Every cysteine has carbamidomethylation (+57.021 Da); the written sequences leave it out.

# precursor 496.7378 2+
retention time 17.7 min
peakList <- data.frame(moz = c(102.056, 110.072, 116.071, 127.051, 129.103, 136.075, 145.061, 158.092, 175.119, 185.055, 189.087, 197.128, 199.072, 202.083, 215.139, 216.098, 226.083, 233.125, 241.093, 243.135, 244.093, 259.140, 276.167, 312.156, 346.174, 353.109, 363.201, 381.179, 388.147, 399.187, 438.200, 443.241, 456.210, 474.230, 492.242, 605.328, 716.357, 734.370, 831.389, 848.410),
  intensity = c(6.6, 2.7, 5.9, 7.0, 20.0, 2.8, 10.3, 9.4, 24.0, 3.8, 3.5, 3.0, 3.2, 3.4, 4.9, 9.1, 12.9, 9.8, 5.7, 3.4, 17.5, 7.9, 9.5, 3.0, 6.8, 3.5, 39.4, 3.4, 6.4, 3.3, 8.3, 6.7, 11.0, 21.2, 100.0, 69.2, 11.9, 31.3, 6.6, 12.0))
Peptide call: GSNEIESTR (confidence 99%)
Modified residues: none | Intensity explained: 83% | Bond coverage: 7 of 8 | Protein match: Transcriptional repressor NrdR (nrdR, A0A0B7H174) | Protein positions: 101-109 | Precursor neutral mass: 991.461 Da | Stretches of unproven order: G1-S2
Assigned peaks:
102.06  imm(E)
127.05  b2-18
145.06  b2
158.09  y1-17
175.12  y1
189.09  internal ST
202.08  internal SN
215.14  internal EI-28
216.10  internal NE-28
226.08  internal NE-18
241.09  b3-18
243.14  internal EI
244.09  internal NE
259.14  y2-17
276.17  y2
346.17  y3-17
363.20  y3
388.15  b4
474.23  y4-18
492.24  y4
605.33  y5
716.36  y6-18
734.37  y6
831.39  y7-17
848.41  y7

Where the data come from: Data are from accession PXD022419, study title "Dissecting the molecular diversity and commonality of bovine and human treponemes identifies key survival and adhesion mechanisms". Experimental condition: material: cell pellet. Protease used: trypsin. Acquisition instrument: Q Exactive.